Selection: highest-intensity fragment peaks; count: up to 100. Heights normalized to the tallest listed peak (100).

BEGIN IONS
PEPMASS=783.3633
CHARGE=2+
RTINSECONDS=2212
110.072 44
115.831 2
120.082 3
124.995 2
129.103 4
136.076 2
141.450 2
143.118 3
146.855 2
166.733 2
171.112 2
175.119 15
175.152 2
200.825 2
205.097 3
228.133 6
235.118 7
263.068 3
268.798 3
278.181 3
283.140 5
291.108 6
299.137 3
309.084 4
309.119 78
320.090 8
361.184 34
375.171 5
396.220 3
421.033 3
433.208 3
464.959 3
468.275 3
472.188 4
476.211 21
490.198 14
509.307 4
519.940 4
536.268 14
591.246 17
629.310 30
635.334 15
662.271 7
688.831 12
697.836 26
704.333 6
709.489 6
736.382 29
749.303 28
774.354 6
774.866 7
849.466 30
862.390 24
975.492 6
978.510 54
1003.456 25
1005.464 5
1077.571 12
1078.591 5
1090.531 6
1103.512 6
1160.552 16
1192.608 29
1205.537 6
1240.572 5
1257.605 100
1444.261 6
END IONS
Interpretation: (+42.01)-EHPGQLLSADDGER
How sure: 0.99
Modified residues: acetylation on the N-terminus
Calculated monoisotopic mass: 1564.7118 Da
Precursor error: +0.2 ppm
Backbone bonds with an ion: 12 of 13
Taxon: Homo sapiens
Neutral mass: 1564.712 Da
Order not shown by the fragments: G12-E13
Assigned peaks: imm(H) at 110.07 | y1 at 175.12 | int. HP at 235.12 | int. PGQ at 283.14 | b2-18 at 291.11 | b2 at 309.12 | y3 at 361.18 | y4 at 476.21 | int. PGQLL at 509.31 | b5 at 591.25 | y12^2+ at 629.31 | y6 at 662.27 | y13-18^2+ at 688.83 | y13^2+ at 697.84 | b6 at 704.33 | y7 at 749.30 | parent-18^2+ at 774.35 | y8 at 862.39 | b9 at 975.49 | b10 at 1090.53 | y10 at 1103.51 | y11 at 1160.55 | b11 at 1205.54 | y12-17 at 1240.57 | y12 at 1257.61

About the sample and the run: The specimen is from Homo sapiens. Proteins were subjected to digestion with trypsin. Ion dissociation was performed by HCD.